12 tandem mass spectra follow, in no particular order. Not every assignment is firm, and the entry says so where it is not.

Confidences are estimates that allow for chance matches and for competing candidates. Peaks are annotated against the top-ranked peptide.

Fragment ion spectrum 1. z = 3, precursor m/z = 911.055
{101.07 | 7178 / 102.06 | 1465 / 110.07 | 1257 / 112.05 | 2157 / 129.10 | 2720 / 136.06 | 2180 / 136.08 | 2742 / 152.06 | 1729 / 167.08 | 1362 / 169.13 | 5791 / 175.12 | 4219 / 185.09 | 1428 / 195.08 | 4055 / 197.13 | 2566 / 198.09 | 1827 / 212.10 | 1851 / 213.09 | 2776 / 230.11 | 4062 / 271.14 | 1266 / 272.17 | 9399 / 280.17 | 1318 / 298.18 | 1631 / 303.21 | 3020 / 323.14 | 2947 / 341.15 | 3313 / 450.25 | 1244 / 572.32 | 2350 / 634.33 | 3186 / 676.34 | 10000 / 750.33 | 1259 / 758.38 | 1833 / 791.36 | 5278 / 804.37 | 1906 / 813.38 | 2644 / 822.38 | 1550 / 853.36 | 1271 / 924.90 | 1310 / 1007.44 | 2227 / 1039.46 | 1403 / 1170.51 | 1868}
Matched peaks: y2 = 303.21 | y5 = 572.32 | y7 = 758.38 | y1-H2O = 129.10 | y14-H3PO4²⁺ = 750.33 | y17-H3PO4²⁺ = 924.90 | y19-H3PO4²⁺ = 1039.46 | b2-H2O = 213.09 | b3-H2O = 341.15 | a1 = 102.06 | immonium Q = 101.07 | immonium Y = 136.08
Ranking:
1. ETQPVTQYADVS[+79.9663]EGEEEGEGPDRK via the M+1 peak - 90%

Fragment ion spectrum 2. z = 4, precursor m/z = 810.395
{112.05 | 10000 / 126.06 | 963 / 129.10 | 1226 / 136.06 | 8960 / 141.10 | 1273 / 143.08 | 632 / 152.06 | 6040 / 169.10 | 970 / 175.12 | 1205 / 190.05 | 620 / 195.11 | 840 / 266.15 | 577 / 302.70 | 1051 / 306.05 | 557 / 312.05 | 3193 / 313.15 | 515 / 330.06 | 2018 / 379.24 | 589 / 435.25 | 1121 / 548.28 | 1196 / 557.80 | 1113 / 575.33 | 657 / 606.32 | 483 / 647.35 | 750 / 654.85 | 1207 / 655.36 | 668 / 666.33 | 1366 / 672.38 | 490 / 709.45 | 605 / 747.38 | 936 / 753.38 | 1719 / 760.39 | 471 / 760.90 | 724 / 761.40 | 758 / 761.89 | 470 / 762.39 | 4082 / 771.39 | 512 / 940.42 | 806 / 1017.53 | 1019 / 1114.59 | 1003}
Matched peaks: y1 = 175.12 | y5 = 548.28 | y6 = 647.35 | y10 = 1017.53 | y11 = 1114.59 | y11²⁺ = 557.80 | y12²⁺ = 606.32 | y13²⁺ = 654.85 | b2 = 143.08 | b4-H2O = 313.15
Ranking:
1. AASTST[+79.9663]PPPQQM[+15.9949]SARPPQPPPPTTAVSASQR via the M+1 peak - 35%
2. AAS[+79.9663]TSTPPPQQM[+15.9949]SARPPQPPPPTTAVSASQR via the M+1 peak - 15%
3. AASTS[+79.9663]TPPPQQM[+15.9949]SARPPQPPPPTTAVSASQR via the M+1 peak - 15%
4. AASTSTPPPQQM[+15.9949]S[+79.9663]ARPPQPPPPTTAVSASQR via the M+1 peak - 10%

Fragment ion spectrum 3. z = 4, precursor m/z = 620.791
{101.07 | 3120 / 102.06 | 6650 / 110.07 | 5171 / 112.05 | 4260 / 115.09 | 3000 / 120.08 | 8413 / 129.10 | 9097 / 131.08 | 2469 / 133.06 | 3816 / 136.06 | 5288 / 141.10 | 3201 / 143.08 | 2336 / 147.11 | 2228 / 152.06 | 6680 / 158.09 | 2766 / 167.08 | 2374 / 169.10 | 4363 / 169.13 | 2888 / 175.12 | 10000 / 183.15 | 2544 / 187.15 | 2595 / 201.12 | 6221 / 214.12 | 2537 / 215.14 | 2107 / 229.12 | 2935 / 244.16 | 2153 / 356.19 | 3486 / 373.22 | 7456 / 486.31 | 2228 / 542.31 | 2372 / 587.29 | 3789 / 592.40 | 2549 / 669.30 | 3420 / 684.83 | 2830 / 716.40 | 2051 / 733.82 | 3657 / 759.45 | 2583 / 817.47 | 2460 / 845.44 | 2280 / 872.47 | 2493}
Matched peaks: y1 = 175.12 | y3 = 373.22 | y4 = 486.31 | y6 = 716.40 | y7 = 845.44 | b11²⁺ = 669.30 | b12²⁺ = 733.82 | y1-NH3 = 158.09 | y3-NH3 = 356.19 | b12-H3PO4²⁺ = 684.83 | immonium E = 102.06
Ranking:
1. RNTDLRDS[+79.9663]IADEPAEETLPTR via the M+1 peak - 60%
2. RNT[+79.9663]DLRDSIADEPAEETLPTR via the M+1 peak - 30%

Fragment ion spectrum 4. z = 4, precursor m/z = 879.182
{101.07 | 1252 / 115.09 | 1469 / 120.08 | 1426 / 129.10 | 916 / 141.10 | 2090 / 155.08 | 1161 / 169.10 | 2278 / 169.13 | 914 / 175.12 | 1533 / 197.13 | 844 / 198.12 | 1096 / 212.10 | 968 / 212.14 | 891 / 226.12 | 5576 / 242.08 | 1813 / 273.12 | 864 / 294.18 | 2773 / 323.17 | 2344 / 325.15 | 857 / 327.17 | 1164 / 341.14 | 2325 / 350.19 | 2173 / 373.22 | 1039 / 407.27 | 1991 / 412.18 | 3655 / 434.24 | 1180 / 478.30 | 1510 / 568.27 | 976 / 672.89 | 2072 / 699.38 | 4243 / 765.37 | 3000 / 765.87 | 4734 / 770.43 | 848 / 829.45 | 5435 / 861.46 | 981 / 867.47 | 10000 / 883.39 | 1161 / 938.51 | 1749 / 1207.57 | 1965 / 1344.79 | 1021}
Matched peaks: y1 = 175.12 | y3 = 373.22 | y6 = 699.38 | y6²⁺ = 350.19 | y7 = 770.43 | y8 = 867.47 | y8²⁺ = 434.24 | y9 = 938.51 | y13²⁺ = 672.89 | b3-H3PO4 = 242.08 | b4-H3PO4 = 341.14 | b5-H3PO4 = 412.18 | int(AP-CO) = 141.10 | int(AP) = 169.10 | int(PV-CO) = 169.13 | int(PV) = 197.13 | int(PQ-CO) = 198.12 | int(PQ) = 226.12 | int(PPV) = 294.18 | int(PQP) = 323.17 | int(TPQ) = 327.17 | int(PPVL) = 407.27 | int(PPVLA) = 478.30 | int(PQPSSA) = 568.27 | immonium Q = 101.07 | immonium F = 120.08
Ranking:
1. DGS[+79.9663]VAPSTITNFTETPQPSSAPPVLAPAPTQPTR via the M+1 peak - 55%
2. DGSVAPSTITNFTET[+79.9663]PQPSSAPPVLAPAPTQPTR via the M+1 peak - 10%

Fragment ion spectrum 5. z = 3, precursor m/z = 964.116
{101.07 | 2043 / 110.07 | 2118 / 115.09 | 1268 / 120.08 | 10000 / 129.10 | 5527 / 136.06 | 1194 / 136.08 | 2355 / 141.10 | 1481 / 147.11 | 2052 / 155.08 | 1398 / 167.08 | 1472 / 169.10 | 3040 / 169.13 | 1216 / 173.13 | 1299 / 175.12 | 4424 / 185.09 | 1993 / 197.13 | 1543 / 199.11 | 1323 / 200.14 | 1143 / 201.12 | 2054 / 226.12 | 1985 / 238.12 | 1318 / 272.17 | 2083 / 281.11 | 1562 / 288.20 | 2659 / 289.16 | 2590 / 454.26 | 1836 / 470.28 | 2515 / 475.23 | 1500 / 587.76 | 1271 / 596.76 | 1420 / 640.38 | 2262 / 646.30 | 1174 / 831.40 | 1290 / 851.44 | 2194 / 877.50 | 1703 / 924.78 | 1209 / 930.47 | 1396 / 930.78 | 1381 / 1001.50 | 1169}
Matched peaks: none
Ranking: unknown

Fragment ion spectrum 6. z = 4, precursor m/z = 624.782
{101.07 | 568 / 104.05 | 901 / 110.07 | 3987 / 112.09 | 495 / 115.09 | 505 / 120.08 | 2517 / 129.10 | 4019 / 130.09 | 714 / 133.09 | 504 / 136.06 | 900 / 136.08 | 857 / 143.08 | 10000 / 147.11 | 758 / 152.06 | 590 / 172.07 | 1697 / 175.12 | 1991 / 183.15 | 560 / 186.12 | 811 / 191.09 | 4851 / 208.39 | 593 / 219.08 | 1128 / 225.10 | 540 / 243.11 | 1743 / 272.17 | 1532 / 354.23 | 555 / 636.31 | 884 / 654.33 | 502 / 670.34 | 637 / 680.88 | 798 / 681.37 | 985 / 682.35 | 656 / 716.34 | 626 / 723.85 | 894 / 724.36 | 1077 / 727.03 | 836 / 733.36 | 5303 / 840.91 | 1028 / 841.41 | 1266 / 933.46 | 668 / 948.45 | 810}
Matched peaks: y1 = 175.12 | y5 = 636.31 | y6 = 733.36 | b2 = 219.08 | y6-NH3 = 716.34 | y14-H3PO4²⁺ = 840.91 | y16-H3PO4²⁺ = 933.46 | a2 = 191.09 | int(GNA) = 243.11 | immonium M = 104.05 | immonium H = 110.07 | immonium R-NH3 = 112.09 | immonium Y = 136.08 | y14-H3PO4²⁺ M+1 = 841.41
Ranking:
1. SMGNAAGKHEVIRDDT[+79.9663]PPSNYR via the M+1 peak - 80%

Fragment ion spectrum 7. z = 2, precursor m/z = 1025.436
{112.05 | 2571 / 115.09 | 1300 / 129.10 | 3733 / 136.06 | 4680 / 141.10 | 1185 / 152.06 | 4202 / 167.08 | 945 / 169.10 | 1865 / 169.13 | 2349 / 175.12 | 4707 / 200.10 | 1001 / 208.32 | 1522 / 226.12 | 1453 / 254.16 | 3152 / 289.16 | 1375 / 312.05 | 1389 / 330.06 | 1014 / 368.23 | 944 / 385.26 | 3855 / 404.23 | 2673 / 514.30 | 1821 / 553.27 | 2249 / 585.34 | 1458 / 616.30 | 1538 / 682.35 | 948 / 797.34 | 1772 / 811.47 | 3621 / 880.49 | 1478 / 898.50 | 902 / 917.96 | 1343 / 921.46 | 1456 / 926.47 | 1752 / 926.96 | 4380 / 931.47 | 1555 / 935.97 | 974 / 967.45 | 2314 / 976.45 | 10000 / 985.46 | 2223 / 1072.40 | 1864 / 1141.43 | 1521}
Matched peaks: y1 = 175.12 | y3 = 385.26 | y4 = 514.30 | y7 = 811.47 | b2 = 254.16 | b5 = 553.27 | b7 = 797.34 | b9 = 1072.40 | y3-NH3 = 368.23 | y8-H3PO4 = 880.49 | b10-H3PO4 = 1141.43 | parent-H3PO4²⁺ = 976.45
Ranking:
1. PRPSDEDC[+57.0215]DS[+79.9663]PTVEPLR - 90%

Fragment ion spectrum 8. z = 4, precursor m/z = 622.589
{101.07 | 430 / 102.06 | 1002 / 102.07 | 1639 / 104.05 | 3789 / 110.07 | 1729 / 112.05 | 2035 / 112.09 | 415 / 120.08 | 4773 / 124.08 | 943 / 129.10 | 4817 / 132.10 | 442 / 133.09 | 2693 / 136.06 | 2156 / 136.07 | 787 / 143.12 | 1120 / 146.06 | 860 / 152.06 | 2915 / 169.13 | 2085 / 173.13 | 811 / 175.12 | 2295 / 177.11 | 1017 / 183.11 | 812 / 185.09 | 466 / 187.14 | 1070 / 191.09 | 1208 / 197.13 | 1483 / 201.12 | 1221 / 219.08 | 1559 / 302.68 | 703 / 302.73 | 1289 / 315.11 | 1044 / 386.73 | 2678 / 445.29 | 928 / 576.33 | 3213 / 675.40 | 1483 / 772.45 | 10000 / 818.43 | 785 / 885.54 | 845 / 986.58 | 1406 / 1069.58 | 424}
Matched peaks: y1 = 175.12 | y4 = 445.29 | y5 = 576.33 | y6 = 675.40 | y7 = 772.45 | y7²⁺ = 386.73 | y8 = 885.54 | y9 = 986.58 | b2 = 219.08 | b3-H2O = 315.11 | a2 = 191.09 | int(PV-CO) = 169.13 | int(VT-CO) = 173.13 | int(VT-H2O) = 183.11 | int(PS) = 185.09 | int(PV) = 197.13 | int(VT) = 201.12 | immonium Q = 101.07 | immonium E = 102.06 | immonium M = 104.05 | immonium R-NH3 = 112.09
Ranking:
1. MSNPSMIKEIQAAVTIPVMAKAR via the M+1 peak - 90%

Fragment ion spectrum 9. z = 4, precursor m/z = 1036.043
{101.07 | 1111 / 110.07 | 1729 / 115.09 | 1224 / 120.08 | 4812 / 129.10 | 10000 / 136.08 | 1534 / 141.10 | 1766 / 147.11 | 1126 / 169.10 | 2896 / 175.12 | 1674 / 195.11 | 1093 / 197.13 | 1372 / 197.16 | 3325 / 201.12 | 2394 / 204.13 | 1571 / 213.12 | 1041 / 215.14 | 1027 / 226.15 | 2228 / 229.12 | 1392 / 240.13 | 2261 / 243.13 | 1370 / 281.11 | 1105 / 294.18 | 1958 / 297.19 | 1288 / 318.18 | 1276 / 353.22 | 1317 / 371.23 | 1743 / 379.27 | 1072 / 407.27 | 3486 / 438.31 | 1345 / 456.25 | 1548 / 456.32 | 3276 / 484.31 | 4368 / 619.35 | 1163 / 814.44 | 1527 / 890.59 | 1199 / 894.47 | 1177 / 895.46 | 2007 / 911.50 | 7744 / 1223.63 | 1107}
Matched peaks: y1 = 147.11 | y2 = 204.13 | y3 = 318.18 | y8 = 814.44 | y9 = 911.50 | y9²⁺ = 456.25 | y12 = 1223.63 | b3 = 371.23 | b4 = 484.31 | y1-H2O = 129.10 | y9-NH3 = 894.47 | b3-H2O = 353.22 | a4 = 456.32 | int(PPV) = 294.18 | int(PAK) = 297.19 | int(IPPV) = 407.27 | int(PPVLPD) = 619.35 | immonium Q = 101.07 | immonium F = 120.08
Ranking:
1. KIEIPPVLPDFEPAKAPSPAPKPASTAS[+79.9663]PSQPPATQVNGK via the M+1 peak - 30%
2. KIEIPPVLPDFEPAKAPS[+79.9663]PAPKPASTASPSQPPATQVNGK via the M+1 peak - 20%
3. KIEIPPVLPDFEPAKAPSPAPKPAS[+79.9663]TASPSQPPATQVNGK via the M+1 peak - 5%

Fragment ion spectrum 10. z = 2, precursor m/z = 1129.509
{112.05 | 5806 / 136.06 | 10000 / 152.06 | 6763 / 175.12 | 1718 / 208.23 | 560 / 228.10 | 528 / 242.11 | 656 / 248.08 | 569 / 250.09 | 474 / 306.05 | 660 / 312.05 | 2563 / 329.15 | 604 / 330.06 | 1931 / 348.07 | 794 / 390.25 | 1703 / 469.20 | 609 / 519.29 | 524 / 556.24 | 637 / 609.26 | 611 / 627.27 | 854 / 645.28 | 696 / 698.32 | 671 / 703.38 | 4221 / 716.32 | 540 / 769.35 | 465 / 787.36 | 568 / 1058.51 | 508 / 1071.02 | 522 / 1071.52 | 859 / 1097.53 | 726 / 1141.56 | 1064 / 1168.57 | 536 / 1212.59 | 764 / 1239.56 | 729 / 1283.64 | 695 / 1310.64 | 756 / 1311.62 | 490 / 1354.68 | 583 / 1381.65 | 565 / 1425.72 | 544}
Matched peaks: y1 = 175.12 | y3 = 390.25 | y4 = 519.29 | y6 = 703.38 | y12-H3PO4 = 1141.56 | y13-H3PO4 = 1212.59 | y14-H3PO4 = 1283.64 | y15-H3PO4 = 1354.68 | y16-H3PO4 = 1425.72 | b3-H2O = 228.10 | b4-H2O = 329.15 | b8-H2O = 645.28 | b9-H2O = 716.32 | b10-H2O = 787.36
Ranking:
1. ASSTTGSAAAAAAGGGPTS[+79.9663]PSESKR via the M+1 peak - 85%

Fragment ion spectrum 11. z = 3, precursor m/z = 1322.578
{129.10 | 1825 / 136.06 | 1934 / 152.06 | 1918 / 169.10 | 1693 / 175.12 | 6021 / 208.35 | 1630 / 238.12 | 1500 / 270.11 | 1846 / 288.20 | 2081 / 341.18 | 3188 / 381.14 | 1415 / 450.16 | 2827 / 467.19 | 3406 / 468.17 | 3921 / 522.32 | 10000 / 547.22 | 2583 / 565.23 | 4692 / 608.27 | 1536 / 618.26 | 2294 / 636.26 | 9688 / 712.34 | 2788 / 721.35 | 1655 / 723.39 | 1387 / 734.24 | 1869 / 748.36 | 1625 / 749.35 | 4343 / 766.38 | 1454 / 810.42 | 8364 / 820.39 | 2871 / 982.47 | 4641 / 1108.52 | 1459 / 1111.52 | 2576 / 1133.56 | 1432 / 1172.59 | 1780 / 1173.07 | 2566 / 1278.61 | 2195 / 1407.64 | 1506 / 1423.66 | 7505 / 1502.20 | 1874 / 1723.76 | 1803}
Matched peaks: y1 = 175.12 | y2 = 288.20 | y4 = 522.32 | y6 = 723.39 | y7 = 810.42 | y9 = 982.47 | y10 = 1111.52 | y13 = 1423.66 | y13²⁺ = 712.34 | y16 = 1723.76 | y22-H3PO4²⁺ = 1108.52 | y25-H3PO4²⁺ = 1278.61 | y30-H3PO4²⁺ = 1502.20 | b3-NH3 = 270.11 | b7-NH3 = 734.24 | b8-H3PO4 = 766.38 | int(PA) = 169.10 | int(PDK) = 341.18
Ranking:
1. QGTES[+79.9663]PALATSSTPDKPAS[+79.9663]LAAGNEPSQEGDSSNPHIR via the M+1 peak - 80%

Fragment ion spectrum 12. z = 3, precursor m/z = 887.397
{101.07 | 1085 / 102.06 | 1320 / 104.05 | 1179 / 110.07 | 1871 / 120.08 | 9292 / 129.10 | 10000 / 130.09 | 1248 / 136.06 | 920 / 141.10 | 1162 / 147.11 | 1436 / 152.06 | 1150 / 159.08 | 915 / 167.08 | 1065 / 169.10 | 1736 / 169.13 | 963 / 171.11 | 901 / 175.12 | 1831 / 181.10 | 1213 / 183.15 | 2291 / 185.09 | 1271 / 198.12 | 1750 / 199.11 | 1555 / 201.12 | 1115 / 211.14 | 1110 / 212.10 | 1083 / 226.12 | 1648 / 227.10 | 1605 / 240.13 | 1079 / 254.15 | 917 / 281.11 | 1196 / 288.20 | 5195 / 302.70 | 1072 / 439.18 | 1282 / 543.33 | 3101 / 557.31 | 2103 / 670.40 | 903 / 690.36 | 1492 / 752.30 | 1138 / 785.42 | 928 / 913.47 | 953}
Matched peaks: y1 = 147.11 | y5 = 543.33 | y1-H2O = 129.10 | y1-NH3 = 130.09 | immonium Q = 101.07 | immonium E = 102.06 | immonium M = 104.05
Ranking:
1. KLMAATQEES[+79.9663]DEEMEDAKPNGKK via the M+1 peak - 35%
2. KLMAAT[+79.9663]QEESDEEMEDAKPNGKK via the M+1 peak - 20%

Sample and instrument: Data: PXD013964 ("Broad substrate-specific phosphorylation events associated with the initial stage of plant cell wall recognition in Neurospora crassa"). The sample was taken from Neurospora crassa. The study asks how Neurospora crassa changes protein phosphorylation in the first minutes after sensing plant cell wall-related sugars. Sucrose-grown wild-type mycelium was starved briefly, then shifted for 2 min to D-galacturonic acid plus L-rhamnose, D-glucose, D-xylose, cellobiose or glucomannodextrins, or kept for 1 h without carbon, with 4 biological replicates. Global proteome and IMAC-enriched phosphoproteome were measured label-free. Proteolysis: trypsin. The instrument in this experiment was Q Exactive.